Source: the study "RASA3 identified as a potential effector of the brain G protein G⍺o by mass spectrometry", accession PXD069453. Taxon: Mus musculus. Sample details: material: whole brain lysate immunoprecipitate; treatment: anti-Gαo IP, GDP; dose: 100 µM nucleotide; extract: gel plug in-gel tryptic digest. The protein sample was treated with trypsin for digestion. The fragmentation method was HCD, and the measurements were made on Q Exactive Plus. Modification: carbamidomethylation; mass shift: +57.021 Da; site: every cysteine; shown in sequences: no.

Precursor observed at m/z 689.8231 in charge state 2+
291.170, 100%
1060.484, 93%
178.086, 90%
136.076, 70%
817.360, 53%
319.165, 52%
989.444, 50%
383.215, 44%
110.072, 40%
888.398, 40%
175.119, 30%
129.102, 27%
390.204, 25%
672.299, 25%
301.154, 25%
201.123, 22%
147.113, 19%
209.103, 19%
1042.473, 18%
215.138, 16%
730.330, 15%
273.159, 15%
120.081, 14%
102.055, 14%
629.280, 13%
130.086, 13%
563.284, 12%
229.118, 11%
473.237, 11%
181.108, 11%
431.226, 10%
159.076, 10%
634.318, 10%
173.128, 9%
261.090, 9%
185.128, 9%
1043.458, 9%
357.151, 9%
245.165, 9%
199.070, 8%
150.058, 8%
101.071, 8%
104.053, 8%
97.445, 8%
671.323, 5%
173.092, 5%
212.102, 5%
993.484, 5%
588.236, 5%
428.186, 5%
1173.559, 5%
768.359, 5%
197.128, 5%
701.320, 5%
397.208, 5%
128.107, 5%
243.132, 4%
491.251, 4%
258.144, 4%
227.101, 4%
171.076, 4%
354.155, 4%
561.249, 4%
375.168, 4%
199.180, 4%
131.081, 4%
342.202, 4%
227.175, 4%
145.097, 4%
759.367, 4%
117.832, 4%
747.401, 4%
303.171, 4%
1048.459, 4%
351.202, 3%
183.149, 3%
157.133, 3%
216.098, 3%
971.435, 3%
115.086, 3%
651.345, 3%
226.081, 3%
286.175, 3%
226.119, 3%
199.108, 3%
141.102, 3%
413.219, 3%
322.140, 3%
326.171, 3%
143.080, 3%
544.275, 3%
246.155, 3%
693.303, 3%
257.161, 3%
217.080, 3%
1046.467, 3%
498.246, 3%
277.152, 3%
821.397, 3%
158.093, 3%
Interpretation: (ac)-YLATASTMDHAR
Est. probability: 80%
Other candidates: none close
Neutral mass: 1377.632 Da
What each peak is: 104.053 immonium M; 110.072 immonium H; 131.081 internal-AS-CO; 136.076 immonium Y; 145.097 internal-AT-CO; 157.133 internal-LA-CO; 158.093 y1-NH3; 159.076 internal-AS; 173.092 internal-AT; 175.119 y1; 178.086 a1; 181.108 internal-HA-CO; 185.128 internal-LA; 209.103 internal-HA; 246.155 y2; 286.175 internal-LAT; 291.170 a2; 301.154 b2-H2O; 319.165 b2; 357.151 y6-NH3++; 383.215 y3; 390.204 b3; 473.237 b4-H2O; 491.251 b4; 498.246 y4; 544.275 b5-H2O; 629.280 y5; 730.330 y6; 817.360 y7; 888.398 y8; 971.435 y9-H2O; 989.444 y9; 1042.473 y10-H2O; 1043.458 y10-NH3; 1060.484 y10; 1173.559 y11